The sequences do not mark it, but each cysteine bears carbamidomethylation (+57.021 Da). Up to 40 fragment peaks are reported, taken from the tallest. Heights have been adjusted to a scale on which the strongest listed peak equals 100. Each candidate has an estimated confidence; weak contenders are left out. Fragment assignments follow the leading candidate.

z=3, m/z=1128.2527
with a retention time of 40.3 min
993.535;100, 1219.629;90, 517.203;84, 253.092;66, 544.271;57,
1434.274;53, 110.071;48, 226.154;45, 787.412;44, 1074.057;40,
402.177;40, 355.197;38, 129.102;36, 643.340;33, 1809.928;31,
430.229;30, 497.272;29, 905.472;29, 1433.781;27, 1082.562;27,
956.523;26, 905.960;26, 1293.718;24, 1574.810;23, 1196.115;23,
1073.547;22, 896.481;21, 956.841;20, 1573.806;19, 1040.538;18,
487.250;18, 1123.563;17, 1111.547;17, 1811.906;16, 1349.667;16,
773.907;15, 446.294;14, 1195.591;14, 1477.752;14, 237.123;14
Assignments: y11 at 993.535, y13 at 1219.629, b4 at 517.203, int(HD) at 253.092, y6 at 544.271, y28++ 13C at 1434.274, H immonium at 110.071, int(PK) at 226.154, y16++ at 787.412, b19-H2O++ 13C at 1074.057, b3 at 402.177, int(EPK) at 355.197, y1-H2O at 129.102, y7 at 643.340, b16 at 1809.928, y4 at 430.229, y11++ at 497.272, b16++ at 905.472, y28++ at 1433.781, b19++ at 1082.562, y16 13C at 1574.810, b19-H2O++ at 1073.547, y10 at 896.481, y16 at 1573.806, y5 at 487.250, a2 at 237.123
Best candidate: TYHDPVLRPGILGNFEPKEPEPPGVVGGPGEK 90%
Modifications: none | Protein match: N-acetylgalactosaminyltransferase 7 (GALNT7, Q86SF2) | Observed mass: 3381.736 Da | Order taken from the database: T1-H3, P5-E16, P17-E19, P20-E21, P23-V25, P29-K32

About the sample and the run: The sample originates from Homo sapiens. Sample conditions: run type: fraction series; strain: HCCLM3; material: cells; health: hepatocellular carcinoma; method: Q Exactive, data-dependent LC-MS/MS. Peptides were fragmented with HCD.